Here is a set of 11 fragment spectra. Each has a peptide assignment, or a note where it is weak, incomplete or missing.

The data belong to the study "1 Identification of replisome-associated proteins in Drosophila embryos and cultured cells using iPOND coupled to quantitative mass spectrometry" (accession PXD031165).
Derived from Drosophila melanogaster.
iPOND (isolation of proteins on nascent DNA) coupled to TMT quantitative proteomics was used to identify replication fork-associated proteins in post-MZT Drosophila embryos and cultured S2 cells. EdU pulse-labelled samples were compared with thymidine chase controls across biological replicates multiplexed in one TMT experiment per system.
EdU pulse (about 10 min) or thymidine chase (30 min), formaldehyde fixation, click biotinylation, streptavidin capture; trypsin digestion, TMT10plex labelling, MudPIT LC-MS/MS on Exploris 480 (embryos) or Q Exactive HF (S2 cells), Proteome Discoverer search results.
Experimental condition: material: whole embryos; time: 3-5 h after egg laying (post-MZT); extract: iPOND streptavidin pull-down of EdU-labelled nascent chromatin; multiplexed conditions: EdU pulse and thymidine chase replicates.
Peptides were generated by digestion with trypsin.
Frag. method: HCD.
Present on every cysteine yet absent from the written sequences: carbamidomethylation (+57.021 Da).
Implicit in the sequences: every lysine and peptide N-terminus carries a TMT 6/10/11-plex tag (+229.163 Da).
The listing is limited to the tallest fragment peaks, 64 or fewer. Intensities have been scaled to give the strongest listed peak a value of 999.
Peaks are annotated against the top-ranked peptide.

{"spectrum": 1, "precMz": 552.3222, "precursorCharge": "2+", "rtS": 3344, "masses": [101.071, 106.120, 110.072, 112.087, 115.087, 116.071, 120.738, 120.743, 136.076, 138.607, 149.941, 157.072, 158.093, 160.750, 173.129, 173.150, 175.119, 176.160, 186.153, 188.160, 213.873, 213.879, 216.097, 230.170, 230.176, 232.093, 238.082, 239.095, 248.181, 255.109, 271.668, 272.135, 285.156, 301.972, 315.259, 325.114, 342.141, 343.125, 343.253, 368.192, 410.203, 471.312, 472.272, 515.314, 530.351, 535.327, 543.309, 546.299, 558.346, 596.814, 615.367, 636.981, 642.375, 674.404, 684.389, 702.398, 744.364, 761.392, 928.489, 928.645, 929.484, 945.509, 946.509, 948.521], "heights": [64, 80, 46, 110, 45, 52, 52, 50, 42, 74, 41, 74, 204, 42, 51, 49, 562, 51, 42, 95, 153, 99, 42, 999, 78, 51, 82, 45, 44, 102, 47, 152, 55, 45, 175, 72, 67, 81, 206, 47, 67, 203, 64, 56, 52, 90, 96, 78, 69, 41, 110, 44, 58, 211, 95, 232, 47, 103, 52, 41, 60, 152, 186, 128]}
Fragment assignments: {"immonium Q": 101.071, "immonium R-NH3": 112.087, "y_1-NH3": 158.093, "y_1": 175.119, "tag ion": 230.170, "internal SGS": 232.093, "y_2-NH3": 272.135, "a_1": 315.259, "b_1": 343.253, "b_2": 471.312, "a_3": 530.351, "y_5": 546.299, "b_3": 558.346, "b_4": 615.367, "a_5": 674.404, "b_5-H2O": 684.389, "b_5": 702.398, "y_7-NH3": 744.364, "y_7": 761.392}
Matches: {"IQSGSLNR": 0.99}
Modifications: only the fixed ones | Error: +0.1 ppm | Stretches of unproven order: L6-N7

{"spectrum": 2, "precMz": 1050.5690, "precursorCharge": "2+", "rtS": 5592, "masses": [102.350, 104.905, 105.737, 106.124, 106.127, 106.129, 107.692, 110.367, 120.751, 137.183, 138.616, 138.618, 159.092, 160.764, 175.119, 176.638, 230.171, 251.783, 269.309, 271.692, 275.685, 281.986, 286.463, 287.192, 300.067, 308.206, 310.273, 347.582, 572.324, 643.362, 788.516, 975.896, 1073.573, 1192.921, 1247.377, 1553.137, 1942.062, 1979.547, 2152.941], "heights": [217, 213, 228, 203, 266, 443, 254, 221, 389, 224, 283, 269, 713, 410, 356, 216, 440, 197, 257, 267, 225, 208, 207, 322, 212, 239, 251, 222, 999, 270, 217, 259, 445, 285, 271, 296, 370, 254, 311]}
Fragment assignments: {"immonium W": 159.092, "y_1": 175.119, "tag ion": 230.171, "b_1": 287.192, "b_4": 572.324, "b_5": 643.362, "y_9": 1073.573}
Matches: {"GIGDALGVDWQGLIAETR": 0.90}
Modifications: only the fixed ones | Error: +1.0 ppm | Protein match: Fl(2)d-associated complex component (Flacc, Q9VWN4) | Location: 958-975 | Taxon: Drosophila melanogaster | Stretches of unproven order: I2-D4, L6-D9, W10-T17

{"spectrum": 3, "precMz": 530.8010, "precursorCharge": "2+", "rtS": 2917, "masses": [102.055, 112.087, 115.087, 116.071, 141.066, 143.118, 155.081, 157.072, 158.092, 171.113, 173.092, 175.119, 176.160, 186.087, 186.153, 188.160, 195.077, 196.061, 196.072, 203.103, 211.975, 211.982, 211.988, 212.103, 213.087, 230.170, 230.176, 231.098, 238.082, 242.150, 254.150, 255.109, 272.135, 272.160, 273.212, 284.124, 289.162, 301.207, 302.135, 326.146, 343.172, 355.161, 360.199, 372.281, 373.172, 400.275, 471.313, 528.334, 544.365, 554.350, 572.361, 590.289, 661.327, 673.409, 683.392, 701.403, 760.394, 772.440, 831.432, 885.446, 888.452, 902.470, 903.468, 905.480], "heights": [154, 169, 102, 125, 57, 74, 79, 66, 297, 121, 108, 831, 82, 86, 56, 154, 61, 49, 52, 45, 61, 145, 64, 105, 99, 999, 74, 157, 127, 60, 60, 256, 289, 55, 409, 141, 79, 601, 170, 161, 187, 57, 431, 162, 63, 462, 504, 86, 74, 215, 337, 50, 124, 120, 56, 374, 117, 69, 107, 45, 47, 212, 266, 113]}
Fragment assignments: {"immonium E": 102.055, "immonium R-NH3": 112.087, "internal VA-CO": 143.118, "internal AT-H2O": 155.081, "y_1-NH3": 158.092, "internal VA": 171.113, "internal AT": 173.092, "y_1": 175.119, "internal AN": 186.087, "internal TE-CO": 203.103, "internal TE-H2O": 213.087, "tag ion": 230.170, "internal TE": 231.098, "internal VAT-H2O": 254.150, "y_2-NH3": 272.135, "internal VAT": 272.160, "a_1": 273.212, "internal ATE-H2O": 284.124, "y_2": 289.162, "b_1": 301.207, "internal ATE": 302.135, "y_3-NH3": 343.172, "y_3": 360.199, "a_2": 372.281, "internal ATEA": 373.172, "b_2": 400.275, "b_3": 471.313, "a_4": 544.365, "b_4-H2O": 554.350, "b_4": 572.361, "y_5": 590.289, "y_6": 661.327, "a_5": 673.409, "b_5-H2O": 683.392, "b_5": 701.403, "y_7": 760.394, "b_6": 772.440}
Matches: {"AVATEANR": 0.99}
Modifications: only the fixed ones | Error: -0.1 ppm | Protein match: vesicle-fusing ATPase (Vps4, Q9Y162) | Location: 184-191 | Taxon: Drosophila melanogaster | Stretches of unproven order: none

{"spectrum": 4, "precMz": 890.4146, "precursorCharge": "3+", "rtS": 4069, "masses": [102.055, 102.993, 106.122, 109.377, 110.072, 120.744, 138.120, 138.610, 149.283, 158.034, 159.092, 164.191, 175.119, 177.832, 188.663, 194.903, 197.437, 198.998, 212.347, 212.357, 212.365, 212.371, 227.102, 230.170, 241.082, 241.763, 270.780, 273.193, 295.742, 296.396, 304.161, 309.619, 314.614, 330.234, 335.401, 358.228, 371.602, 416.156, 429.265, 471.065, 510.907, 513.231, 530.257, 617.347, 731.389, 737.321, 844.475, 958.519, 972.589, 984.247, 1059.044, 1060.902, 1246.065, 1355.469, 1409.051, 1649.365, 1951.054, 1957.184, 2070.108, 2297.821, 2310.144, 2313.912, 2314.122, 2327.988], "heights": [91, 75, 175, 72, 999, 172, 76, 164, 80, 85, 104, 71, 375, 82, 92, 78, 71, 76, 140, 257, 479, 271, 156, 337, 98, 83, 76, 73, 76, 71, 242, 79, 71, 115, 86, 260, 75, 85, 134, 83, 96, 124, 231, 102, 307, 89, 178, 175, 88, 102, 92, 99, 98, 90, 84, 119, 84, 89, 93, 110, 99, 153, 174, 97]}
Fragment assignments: {"immonium E": 102.055, "immonium H": 110.072, "immonium W": 159.092, "y_1": 175.119, "tag ion": 230.170, "y_2": 304.161, "a_1": 330.234, "b_1": 358.228, "internal NWD": 416.156, "b_2": 429.265, "y_4-NH3": 513.231, "y_4": 530.257, "b_4": 617.347, "b_5": 731.389, "b_6": 844.475, "b_7": 958.519}
Matches: {"QATSNLNHENWDLEEEPEER": 0.90}
Modifications: only the fixed ones | Error: +0.6 ppm | Protein match: Nuclear pore complex protein Nup50 (Nup50, Q7K0D8) | Location: 6-25 | Taxon: Drosophila melanogaster | Stretches of unproven order: T3-S4, H8-E16, P17-E18

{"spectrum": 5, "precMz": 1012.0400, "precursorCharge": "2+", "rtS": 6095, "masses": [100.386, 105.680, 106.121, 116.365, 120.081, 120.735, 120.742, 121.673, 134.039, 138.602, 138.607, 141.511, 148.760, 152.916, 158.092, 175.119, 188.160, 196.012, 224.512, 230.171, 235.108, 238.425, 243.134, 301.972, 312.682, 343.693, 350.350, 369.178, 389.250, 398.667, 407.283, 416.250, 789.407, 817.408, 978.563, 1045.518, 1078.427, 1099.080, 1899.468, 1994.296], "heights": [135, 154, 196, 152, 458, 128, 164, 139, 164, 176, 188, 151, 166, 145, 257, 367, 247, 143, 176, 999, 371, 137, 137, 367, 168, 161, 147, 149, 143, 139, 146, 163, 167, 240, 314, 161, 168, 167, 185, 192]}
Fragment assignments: {"immonium F": 120.081, "y_1-NH3": 158.092, "y_1": 175.119, "tag ion": 230.171, "y_3": 389.250, "b_1": 416.250, "a_5": 789.407, "b_5": 817.408, "y_8": 978.563, "b_7": 1045.518}
Matches: {"WNSAELDSFLIEITR": 0.90}
Modifications: only the fixed ones | Error: +1.5 ppm | Protein match: 6-phosphogluconate dehydrogenase, decarboxylating (Pgd, P41572) | Location: 222-236 | Taxon: Drosophila melanogaster | Stretches of unproven order: N2-E5, L6-D7, S8-E12, I13-T14

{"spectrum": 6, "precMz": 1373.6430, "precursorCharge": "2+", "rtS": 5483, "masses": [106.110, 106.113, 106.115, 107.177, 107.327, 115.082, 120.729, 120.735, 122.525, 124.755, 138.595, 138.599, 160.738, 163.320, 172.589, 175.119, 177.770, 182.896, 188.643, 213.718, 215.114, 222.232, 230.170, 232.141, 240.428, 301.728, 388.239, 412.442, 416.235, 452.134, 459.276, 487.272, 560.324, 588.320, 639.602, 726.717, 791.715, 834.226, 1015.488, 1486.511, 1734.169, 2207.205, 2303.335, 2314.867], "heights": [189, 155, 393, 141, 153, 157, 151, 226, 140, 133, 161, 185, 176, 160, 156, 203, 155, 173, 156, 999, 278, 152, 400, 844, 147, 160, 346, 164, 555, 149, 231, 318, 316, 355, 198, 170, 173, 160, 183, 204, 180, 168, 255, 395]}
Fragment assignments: {"y_1": 175.119, "y_2-NH3": 215.114, "tag ion": 230.170, "y_2": 232.141, "a_2": 388.239, "b_2": 416.235, "a_3": 459.276, "b_3": 487.272, "a_4": 560.324, "b_4": 588.320}
Matches: {"GEATVTYDDTNAAQSAIEWFDGR": 0.60}

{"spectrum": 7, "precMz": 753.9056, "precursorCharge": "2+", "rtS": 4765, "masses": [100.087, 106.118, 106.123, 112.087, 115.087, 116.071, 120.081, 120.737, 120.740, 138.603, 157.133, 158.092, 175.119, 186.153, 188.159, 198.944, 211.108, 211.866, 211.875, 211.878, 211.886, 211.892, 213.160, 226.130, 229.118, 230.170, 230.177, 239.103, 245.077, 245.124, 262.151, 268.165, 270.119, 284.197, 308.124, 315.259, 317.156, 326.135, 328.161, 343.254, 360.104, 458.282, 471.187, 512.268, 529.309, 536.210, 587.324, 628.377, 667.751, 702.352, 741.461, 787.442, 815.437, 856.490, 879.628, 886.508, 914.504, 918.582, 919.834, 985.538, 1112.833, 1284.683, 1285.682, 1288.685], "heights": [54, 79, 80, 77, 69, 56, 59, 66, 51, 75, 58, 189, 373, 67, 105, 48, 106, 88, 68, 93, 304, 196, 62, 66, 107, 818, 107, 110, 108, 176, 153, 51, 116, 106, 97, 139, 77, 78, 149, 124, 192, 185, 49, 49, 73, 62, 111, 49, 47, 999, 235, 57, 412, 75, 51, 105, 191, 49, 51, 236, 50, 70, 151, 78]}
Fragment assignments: {"immonium R-NH3": 112.087, "y_1-NH3": 158.092, "y_1": 175.119, "tag ion": 230.170, "y_2-NH3": 245.124, "y_2": 262.151, "internal IVA": 284.197, "a_1": 315.259, "b_1": 343.254, "internal DED": 360.104, "b_2": 458.282, "y_5-CH4SO": 529.309, "b_3": 587.324, "y_6-CH4SO": 628.377, "b_4": 702.352, "y_7-CH4SO": 741.461, "a_5": 787.442, "b_5": 815.437, "y_8-CH4SO": 856.490, "a_6": 886.508, "b_6": 914.504, "b_7": 985.538}
Matches: {"LDEDIVALM[Oxidation]SR": 0.99}
Modifications: oxidation on M9 | Error: +0.3 ppm | Protein match: DNA topoisomerase 2 (Top2, P15348) | Location: 212-222 | Taxon: Drosophila melanogaster | Stretches of unproven order: L8-M9

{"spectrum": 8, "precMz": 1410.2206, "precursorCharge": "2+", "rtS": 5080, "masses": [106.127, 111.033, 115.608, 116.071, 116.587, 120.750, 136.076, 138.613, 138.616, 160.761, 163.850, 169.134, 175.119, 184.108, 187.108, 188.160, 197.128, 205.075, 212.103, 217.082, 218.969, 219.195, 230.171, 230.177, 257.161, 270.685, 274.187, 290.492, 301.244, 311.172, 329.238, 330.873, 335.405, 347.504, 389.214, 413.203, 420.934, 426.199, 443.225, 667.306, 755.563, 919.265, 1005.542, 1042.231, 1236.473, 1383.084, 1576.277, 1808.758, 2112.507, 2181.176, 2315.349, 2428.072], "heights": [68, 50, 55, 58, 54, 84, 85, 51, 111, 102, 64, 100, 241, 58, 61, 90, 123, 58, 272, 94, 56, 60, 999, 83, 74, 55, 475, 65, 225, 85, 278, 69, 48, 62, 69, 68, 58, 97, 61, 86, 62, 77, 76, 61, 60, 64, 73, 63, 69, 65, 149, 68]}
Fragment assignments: {"immonium Y": 136.076, "y_1": 175.119, "tag ion": 230.171, "y_2-NH3": 257.161, "y_2": 274.187, "a_1": 301.244, "internal PNV": 311.172, "b_1": 329.238, "y_3": 389.214, "internal PVSE": 413.203, "internal PNVD": 426.199, "y_5": 667.306}
Matches: {"VPNVDQPVVYAPVSELTDYDDVR": 0.60}

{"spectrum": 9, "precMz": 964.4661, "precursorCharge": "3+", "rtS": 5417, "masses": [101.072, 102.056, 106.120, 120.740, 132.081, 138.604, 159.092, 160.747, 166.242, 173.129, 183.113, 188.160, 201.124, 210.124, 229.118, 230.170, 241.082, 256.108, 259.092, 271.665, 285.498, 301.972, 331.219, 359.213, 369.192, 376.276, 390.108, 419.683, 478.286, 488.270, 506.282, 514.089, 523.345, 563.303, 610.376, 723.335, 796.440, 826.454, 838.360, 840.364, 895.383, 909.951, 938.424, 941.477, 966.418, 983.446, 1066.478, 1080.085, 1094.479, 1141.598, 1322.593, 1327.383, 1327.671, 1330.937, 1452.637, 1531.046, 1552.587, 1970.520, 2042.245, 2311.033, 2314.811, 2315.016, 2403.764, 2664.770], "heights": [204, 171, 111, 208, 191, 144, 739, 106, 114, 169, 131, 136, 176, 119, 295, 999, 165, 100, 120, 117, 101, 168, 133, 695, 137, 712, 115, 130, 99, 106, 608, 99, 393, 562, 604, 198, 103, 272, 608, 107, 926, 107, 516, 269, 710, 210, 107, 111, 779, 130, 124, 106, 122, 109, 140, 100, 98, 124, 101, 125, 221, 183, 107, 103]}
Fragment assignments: {"immonium Q": 101.072, "immonium E": 102.056, "immonium W": 159.092, "internal SL-CO": 173.129, "internal SL-H2O": 183.113, "internal SL": 201.124, "internal VE": 229.118, "tag ion": 230.170, "internal EE-H2O": 241.082, "internal EE": 259.092, "a_1": 331.219, "b_1": 359.213, "y_1": 376.276, "internal GCDG": 390.108, "a_2": 478.286, "b_2-H2O": 488.270, "b_2": 506.282, "y_2": 523.345, "b_3": 563.303, "y_3": 610.376, "b_4": 723.335, "y_5": 826.454, "b_5": 838.360, "b_6": 895.383, "a_7": 938.424, "y_6": 941.477, "b_7": 966.418, "a_8": 1066.478, "b_8": 1094.479, "y_8": 1141.598, "b_10": 1322.593, "y_9": 1327.671}
Matches: {"EFGCDGAQVEEIWSLDSESFK": 0.99}
Modifications: only the fixed ones | Error: +1.0 ppm | Protein match: Ubiquitin carboxyl-terminal hydrolase (Uch-L5, Q9XZ61) | Location: 24-44 | Taxon: Drosophila melanogaster | Stretches of unproven order: V9-E10, E11-I12, S14-L15, S17-E18

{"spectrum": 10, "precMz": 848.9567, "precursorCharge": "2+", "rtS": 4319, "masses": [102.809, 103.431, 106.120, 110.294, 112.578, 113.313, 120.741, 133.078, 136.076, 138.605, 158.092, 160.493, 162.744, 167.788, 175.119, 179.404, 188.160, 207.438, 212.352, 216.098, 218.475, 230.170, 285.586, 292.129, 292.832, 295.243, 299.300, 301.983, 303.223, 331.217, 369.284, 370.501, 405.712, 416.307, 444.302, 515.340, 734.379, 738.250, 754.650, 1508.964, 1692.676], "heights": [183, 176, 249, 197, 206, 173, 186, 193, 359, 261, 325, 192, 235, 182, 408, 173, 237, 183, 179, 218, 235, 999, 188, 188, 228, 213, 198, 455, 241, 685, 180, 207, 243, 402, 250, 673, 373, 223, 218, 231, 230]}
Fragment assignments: {"immonium Y": 136.076, "y_1-NH3": 158.092, "y_1": 175.119, "tag ion": 230.170, "internal AYG": 292.129, "a_1": 303.223, "b_1": 331.217, "a_2": 416.307, "b_2": 444.302, "b_3": 515.340, "y_7": 734.379}
Matches: {"TIAYGLDNTSISGR": 0.90}
Modifications: only the fixed ones | Error: -0.4 ppm | Protein match: LEM domain-containing protein Bocksbeutel (bocks, Q709R6) | Location: 105-118 | Taxon: Drosophila melanogaster | Stretches of unproven order: Y4-D7, N8-G13

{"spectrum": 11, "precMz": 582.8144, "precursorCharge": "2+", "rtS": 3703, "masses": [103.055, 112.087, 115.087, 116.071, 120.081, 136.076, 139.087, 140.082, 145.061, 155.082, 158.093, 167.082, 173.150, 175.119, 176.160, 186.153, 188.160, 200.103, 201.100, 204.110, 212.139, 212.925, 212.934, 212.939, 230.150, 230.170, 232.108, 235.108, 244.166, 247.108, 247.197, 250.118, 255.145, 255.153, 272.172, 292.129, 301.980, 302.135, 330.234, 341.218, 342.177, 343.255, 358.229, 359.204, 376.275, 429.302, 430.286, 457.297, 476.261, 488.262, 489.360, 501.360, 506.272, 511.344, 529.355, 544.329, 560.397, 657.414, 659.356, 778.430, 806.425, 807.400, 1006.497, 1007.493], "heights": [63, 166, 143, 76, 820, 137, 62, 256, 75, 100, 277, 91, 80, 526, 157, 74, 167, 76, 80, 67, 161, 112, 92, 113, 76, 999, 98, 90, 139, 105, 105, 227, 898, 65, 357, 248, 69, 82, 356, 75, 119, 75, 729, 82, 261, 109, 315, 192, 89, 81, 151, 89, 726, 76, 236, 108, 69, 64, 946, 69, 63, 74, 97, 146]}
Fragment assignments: {"immonium R-NH3": 112.087, "immonium F": 120.081, "y_1-NH3": 158.093, "y_1": 175.119, "tag ion": 230.170, "internal FS": 235.108, "y_2-NH3": 255.145, "y_2": 272.172, "internal VSD": 302.135, "a_1": 330.234, "y_3-NH3": 342.177, "b_1": 358.229, "y_3": 359.204, "a_2": 429.302, "b_2": 457.297, "y_4-H2O": 488.262, "y_4": 506.272, "b_3": 544.329, "b_4": 659.356, "a_5": 778.430, "b_5": 806.425, "y_7": 807.400}
Matches: {"QVSDFSPR": 0.99}
Modifications: only the fixed ones | Error: +0.4 ppm | Protein match: DNA replication licensing factor Mcm6 (Mcm6, Q9V461) | Location: 400-407 | Taxon: Drosophila melanogaster | Stretches of unproven order: none